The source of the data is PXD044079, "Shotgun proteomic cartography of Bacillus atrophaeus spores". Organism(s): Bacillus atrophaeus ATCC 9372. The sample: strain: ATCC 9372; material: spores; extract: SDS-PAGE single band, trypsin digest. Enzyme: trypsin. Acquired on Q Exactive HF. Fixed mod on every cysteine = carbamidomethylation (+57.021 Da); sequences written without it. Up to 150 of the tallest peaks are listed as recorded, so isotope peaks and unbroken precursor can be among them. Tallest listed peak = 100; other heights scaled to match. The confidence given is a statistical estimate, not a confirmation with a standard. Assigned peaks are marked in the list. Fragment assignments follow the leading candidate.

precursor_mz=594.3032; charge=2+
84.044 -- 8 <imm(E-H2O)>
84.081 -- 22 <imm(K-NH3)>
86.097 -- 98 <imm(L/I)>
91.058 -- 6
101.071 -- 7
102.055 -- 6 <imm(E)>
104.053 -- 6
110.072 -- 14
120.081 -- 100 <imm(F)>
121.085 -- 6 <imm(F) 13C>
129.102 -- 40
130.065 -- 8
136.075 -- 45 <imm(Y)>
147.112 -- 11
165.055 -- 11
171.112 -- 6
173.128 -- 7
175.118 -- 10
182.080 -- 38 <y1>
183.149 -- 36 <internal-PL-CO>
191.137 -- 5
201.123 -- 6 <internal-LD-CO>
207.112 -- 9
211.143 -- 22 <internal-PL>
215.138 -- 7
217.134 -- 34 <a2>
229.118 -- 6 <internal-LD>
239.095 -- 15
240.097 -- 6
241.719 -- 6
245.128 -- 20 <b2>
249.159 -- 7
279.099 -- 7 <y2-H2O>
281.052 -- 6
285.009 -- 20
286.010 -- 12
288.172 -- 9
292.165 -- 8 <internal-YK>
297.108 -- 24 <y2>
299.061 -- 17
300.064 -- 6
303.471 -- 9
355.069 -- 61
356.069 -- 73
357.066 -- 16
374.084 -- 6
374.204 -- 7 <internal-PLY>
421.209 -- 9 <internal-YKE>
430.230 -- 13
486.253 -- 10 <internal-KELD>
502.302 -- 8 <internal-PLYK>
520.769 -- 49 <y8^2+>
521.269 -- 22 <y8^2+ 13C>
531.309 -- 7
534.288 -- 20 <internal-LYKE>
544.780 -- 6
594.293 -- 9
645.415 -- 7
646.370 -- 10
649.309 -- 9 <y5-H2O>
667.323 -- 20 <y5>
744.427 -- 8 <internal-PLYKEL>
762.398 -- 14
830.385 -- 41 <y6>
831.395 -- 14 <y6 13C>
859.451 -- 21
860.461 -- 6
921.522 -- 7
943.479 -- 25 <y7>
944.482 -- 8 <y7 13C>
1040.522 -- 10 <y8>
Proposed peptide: FPLYKELDY
Reliability: 0.99
Calculated monoisotopic mass: 1186.5910 Da; Matched intensity: 59%; Bond coverage: 6 of 8; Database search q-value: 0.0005; From protein: Serine hydroxymethyltransferase (glyA, A0ABM5M243); Position in protein: 407-415; Organism: Bacillus atrophaeus; Measured neutral mass: 1186.592 Da